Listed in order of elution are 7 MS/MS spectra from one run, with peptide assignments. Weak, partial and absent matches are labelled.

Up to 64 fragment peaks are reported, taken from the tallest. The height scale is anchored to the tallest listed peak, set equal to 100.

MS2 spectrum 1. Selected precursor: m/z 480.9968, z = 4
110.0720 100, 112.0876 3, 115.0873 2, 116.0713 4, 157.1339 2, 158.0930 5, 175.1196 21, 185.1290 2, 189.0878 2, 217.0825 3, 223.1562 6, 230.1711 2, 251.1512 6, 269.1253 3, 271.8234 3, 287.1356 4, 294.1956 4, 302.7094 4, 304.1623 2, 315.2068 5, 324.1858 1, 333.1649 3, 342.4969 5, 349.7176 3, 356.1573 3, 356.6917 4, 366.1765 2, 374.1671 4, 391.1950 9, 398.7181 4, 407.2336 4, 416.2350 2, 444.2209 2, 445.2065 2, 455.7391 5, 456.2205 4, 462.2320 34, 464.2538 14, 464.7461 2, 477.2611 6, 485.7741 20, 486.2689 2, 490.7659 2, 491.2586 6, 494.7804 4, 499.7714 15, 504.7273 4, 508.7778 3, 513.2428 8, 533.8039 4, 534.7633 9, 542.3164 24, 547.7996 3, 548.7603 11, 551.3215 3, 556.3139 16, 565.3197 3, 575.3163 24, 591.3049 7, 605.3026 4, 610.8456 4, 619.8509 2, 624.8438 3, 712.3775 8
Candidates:
  (+229.16)-RSRS(+79.97)DNALHLASER (fairly confident)
  (+229.16)-RS(+79.97)RSDNALHLASER (doubtful)
Calculated mass: 1919.9530 Da; Protein: Prickle-like protein 2 (Prickle2, Q80Y24); Observed mass: 1919.958 Da
Interpreted peaks for the first candidate: imm H (110.0720), imm R-17 (112.0876), internal-AL-28 (157.1339), y1-17 (158.0930), y1 (175.1196), internal-AL (185.1290), internal-SE-28 (189.0878), internal-SE (217.0825), internal-LH-28 (223.1562), cleaved tag (230.1711), internal-LH (251.1512), y2-17 (287.1356), y2 (304.1623), b3^2 (315.2068), b6^3 (342.4969), b4-98^2 (349.7176), y6^2 (356.6917), b7^3 (366.1765), y3-17 (374.1671), y3 (391.1950), b5-98^2 (407.2336), y4-18 (444.2209), y4-17 (445.2065), b5^2 (456.2205), y4 (462.2320), b6-98^2 (464.2538), b7-98^2 (499.7714), b6-17^2 (504.7273), b6^2 (513.2428), b7^2 (548.7603), b8-98^2 (556.3139), y5 (575.3163), b8^2 (605.3026), b9-98^2 (624.8438), y6 (712.3775)

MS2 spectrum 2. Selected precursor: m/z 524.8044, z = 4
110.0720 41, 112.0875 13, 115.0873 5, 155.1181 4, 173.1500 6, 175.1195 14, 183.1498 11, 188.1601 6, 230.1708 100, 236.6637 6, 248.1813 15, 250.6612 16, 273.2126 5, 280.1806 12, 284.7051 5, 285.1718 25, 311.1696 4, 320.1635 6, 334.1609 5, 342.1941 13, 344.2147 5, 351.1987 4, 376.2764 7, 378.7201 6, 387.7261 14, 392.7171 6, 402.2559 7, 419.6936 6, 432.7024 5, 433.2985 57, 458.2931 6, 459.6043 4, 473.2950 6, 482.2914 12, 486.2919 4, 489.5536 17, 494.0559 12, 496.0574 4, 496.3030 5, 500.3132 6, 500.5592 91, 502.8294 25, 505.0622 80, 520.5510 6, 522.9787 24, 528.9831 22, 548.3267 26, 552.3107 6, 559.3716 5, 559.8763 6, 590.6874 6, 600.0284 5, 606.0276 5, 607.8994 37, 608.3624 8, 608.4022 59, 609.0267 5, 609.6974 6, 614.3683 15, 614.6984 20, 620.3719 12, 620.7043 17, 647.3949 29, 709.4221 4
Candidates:
  (+229.16)-NRS(+79.97)NTPIK(+229.16)VDGK(+229.16) (fairly confident)
Calculated mass: 2095.1759 Da; Observed mass: 2095.188 Da
Interpreted peaks: imm R-17 (112.0875), cleaved tag (230.1708), b2^2 (250.6612), b3-98^2 (285.1718), b3^2 (334.1609), b4-98^2 (342.1941), b1 (344.2147), y1 (376.2764), b5-98^2 (392.7171), b5-18^2 (432.7024), y2 (433.2985), b2 (500.3132), y5^2 (502.8294), precursor-17^4 (520.5510), y3 (548.3267), y6^2 (559.3716), y6^2 13C (559.8763), y7^2 (607.8994), y4 (647.3949)

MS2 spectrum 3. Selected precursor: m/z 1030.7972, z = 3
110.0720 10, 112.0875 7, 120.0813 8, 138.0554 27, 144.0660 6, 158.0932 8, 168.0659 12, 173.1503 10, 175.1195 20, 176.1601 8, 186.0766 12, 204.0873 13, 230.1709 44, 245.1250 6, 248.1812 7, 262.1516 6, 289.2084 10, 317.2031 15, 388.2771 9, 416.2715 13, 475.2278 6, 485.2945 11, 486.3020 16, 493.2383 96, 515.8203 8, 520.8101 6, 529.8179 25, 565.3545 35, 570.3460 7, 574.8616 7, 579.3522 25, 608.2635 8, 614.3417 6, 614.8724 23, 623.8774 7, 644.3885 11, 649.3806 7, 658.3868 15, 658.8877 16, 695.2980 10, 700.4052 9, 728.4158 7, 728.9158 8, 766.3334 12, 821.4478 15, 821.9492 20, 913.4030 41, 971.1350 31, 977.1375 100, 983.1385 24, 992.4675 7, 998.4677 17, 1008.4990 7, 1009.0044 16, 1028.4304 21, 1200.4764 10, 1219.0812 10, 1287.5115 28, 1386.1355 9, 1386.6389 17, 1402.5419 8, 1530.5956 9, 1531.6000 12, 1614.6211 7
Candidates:
  (+229.16)-SVS(+79.97)K(+229.16)ESVASM(+15.99)GADSGDDFASDGSSSR (fairly confident)
  (+229.16)-SVSK(+229.16)ES(+79.97)VASM(+15.99)GADSGDDFASDGSSSR (doubtful)
Calculated mass: 3089.3538 Da; Protein: Golgin subfamily A member 1 (Golga1, Q9CW79); Observed mass: 3089.370 Da
Interpreted peaks for the first candidate: imm R-17 (112.0875), imm F (120.0813), y1-17 (158.0932), y1 (175.1195), cleaved tag (230.1709), y2-17 (245.1250), y2 (262.1516), a1 (289.2084), b1 (317.2031), a2 (388.2771), b2 (416.2715), y5-18 (475.2278), b3-98 (485.2945), b5-98^2 (486.3020), y5 (493.2383), b6-98^2 (529.8179), b7-98^2 (579.3522), y6 (608.2635), b8-98^2 (614.8724), b9-98^2 (658.3868), b9-98^2 13C (658.8877), y7 (695.2980), y8 (766.3334), y9 (913.4030), y10 (1028.4304), y12 (1200.4764), y13 (1287.5115), y14 (1402.5419), y16 (1530.5956), y16 13C (1531.6000)

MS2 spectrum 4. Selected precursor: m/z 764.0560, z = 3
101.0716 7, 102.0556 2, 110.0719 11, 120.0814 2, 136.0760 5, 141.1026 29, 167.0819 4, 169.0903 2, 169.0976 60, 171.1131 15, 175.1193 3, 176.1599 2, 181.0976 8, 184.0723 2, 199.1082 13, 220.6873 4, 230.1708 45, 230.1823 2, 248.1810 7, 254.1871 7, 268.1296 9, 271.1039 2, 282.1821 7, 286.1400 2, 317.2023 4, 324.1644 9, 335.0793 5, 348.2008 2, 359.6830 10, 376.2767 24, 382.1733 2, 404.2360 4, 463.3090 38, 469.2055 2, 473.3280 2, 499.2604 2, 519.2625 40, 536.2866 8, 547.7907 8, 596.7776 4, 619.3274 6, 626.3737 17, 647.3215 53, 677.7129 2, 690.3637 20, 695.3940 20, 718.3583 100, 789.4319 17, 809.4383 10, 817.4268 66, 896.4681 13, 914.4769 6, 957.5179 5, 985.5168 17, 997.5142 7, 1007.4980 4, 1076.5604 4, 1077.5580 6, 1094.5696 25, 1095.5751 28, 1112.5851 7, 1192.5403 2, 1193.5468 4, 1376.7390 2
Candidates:
  (+229.16)-SSDQAVPAIPTSNS(+79.97)YSK(+229.16) (confident)
Calculated mass: 2289.1296 Da; Protein: Serine/threonine-protein kinase MARK2 (Mark2, Q05512); Observed mass: 2289.146 Da
Interpreted peaks: imm Q (101.0716), imm Y (136.0760), internal-PA-28 (141.1026), internal-PA (169.0976), internal-AV (171.1131), internal-PT-18 (181.0976), internal-PT (199.1082), cleaved tag (230.1708), internal-PTS-18 (268.1296), internal-PAI (282.1821), internal-PTS (286.1400), b1 (317.2023), y4-98^2 (348.2008), y1 (376.2767), b2 (404.2360), y2 (463.3090), y7-98^2 (499.2604), b3 (519.2625), y8-98^2 (547.7907), y8^2 (596.7776), a4 (619.3274), y3 (626.3737), b4 (647.3215), a5 (690.3637), y4-98 (695.3940), b5 (718.3583), a6 (789.4319), y5-98 (809.4383), b6 (817.4268), b7-18 (896.4681), b7 (914.4769), a8 (957.5179), b8 (985.5168), y7-98 (997.5142), y8-98 (1094.5696), y8-98 13C (1095.5751), y8 (1192.5403)

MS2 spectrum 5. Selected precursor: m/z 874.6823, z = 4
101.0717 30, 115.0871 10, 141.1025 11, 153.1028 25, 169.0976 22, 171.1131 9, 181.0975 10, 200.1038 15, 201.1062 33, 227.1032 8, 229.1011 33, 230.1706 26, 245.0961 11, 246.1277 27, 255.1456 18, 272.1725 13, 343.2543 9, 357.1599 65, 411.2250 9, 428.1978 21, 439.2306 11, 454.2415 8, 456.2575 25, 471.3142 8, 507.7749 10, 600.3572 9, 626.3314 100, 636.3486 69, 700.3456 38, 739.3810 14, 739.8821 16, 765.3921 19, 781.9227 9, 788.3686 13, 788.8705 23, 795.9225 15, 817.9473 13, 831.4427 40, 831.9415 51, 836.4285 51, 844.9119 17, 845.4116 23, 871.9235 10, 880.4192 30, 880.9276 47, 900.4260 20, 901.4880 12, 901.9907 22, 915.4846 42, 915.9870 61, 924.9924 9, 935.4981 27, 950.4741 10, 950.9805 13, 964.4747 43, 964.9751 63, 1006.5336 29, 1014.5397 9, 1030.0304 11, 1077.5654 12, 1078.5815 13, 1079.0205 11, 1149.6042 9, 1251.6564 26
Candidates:
  (+229.16)-LGAEEERPGT(+79.97)PELAPAPMQAAAVAEPM(+15.99)PSPR (fairly confident)
Calculated mass: 3494.6778 Da; Protein: SH3 and multiple ankyrin repeat domains protein 3 (Shank3, Q4ACU6); Observed mass: 3494.700 Da
Interpreted peaks: imm Q (101.0717), cleaved tag (230.1706), y2-17 (255.1456), y2 (272.1725), b1 (343.2543), internal-PMQ (357.1599), internal-PELA (411.2250), internal-APMQ (428.1978), y4-17 (439.2306), y4 (456.2575), b3 (471.3142), b7^2 (507.7749), b4 (600.3572), b10-98^2 (626.3314), y6-64 (636.3486), y6 (700.3456), b12-98^2 (739.3810), b12-98^2 13C (739.8821), y7-64 (765.3921), b12^2 (788.3686), b12^2 13C (788.8705), b13-98^2 (795.9225), b14-98^2 (831.4427), b14-98^2 13C (831.9415), y8-64 (836.4285), b13^2 (844.9119), b13^2 13C (845.4116), b14-17^2 (871.9235), y8 (900.4260), b16-98^2 (915.4846), b16-98^2 13C (915.9870), y9-64 (935.4981), b16^2 (964.4747), b16^2 13C (964.9751), y10-64 (1006.5336), b7 (1014.5397), y11-64 (1077.5654), b10-98 (1251.6564)

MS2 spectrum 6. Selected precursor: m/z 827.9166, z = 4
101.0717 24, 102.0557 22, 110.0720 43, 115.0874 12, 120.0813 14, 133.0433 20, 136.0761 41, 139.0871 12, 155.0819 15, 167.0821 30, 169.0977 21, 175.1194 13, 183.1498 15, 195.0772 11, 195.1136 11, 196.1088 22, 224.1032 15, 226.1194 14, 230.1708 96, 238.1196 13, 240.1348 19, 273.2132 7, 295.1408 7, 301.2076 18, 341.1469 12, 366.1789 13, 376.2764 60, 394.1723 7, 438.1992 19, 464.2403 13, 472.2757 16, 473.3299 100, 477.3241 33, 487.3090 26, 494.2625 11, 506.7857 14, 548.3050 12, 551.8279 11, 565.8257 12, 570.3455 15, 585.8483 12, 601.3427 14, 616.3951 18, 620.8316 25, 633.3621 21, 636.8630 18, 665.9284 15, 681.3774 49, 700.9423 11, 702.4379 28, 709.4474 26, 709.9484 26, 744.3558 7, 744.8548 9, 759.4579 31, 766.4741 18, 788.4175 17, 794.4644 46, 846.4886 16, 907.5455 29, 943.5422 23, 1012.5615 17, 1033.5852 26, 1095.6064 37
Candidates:
  (+229.16)-SM(+15.99)PNLGDEM(+15.99)LS(+79.97)PITLEPPQNGLC(+57.02)PK(+229.16) (tentative)
  (+229.16)-SM(+15.99)PNLGDEM(+15.99)LSPIT(+79.97)LEPPQNGLC(+57.02)PK(+229.16) (doubtful)
Observed mass: 3307.637 Da
Interpreted peaks for the first candidate: imm Q (101.0717), imm E (102.0557), imm C(cam) (133.0433), cleaved tag (230.1708), y1 (376.2764), b2 (464.2403), y2 (473.3299), y3 (633.3621), b5 (788.4175)

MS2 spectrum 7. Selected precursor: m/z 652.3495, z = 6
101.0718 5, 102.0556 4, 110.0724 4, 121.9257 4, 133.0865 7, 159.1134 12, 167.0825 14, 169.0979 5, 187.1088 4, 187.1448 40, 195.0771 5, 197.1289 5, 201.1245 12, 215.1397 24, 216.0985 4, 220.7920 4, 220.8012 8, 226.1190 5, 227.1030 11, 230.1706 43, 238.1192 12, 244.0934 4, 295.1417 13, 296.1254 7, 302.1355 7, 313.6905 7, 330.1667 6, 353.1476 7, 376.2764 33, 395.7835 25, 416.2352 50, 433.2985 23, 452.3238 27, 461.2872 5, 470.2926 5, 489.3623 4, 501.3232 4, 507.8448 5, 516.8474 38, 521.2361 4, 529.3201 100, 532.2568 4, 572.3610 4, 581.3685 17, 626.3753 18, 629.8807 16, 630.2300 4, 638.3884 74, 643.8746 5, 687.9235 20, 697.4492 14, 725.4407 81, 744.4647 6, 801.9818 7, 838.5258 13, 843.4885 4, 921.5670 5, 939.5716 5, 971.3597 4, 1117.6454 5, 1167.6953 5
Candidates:
  (+229.16)-ADLPVITIDPAS(+79.97)PQS(+79.97)PESVDLVNEELK(+229.16)GK(+229.16) (leaning)
  (+229.16)-ADLPVITIDPAS(+79.97)PQSPES(+79.97)VDLVNEELK(+229.16)GK(+229.16) (doubtful)
  (+229.16)-ADLPVITIDPASPQS(+79.97)PES(+79.97)VDLVNEELK(+229.16)GK(+229.16) (doubtful)
Protein: Sodium/hydrogen exchanger 1 (Slc9a1, Q61165); Observed mass: 3908.053 Da
Interpreted peaks for the first candidate: imm Q (101.0718), imm E (102.0556), internal-SV-28 (159.1134), internal-PA (169.0979), internal-SV (187.1088), internal-IT-28 (187.1448), internal-PV (197.1289), internal-IT (215.1397), internal-NE-28 (216.0985), internal-PQ (226.1190), internal-PE (227.1030), cleaved tag (230.1706), internal-NE (244.0934), internal-SVD (302.1355), internal-TID (330.1667), y1 (376.2764), y3^2 (395.7835), b2 (416.2352), y2 (433.2985), y4^2 (452.3238), a3 (501.3232), y5-18^2 (507.8448), y5^2 (516.8474), b3 (529.3201), y6-18^2 (572.3610), y6^2 (581.3685), b4 (626.3753), y7-17^2 (629.8807), y7^2 (638.3884), y8^2 (687.9235), a5 (697.4492), b5 (725.4407), y9^2 (744.4647), y10^2 (801.9818), b6 (838.5258), b7-18 (921.5670), b7 (939.5716), b9 (1167.6953)

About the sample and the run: Organism(s): Mus musculus. Conditions of this sample: method: TMT labelled, phosphopeptide enrichment, LC-MS/MS. Digestion enzyme: trypsin. Fragmentation = HCD.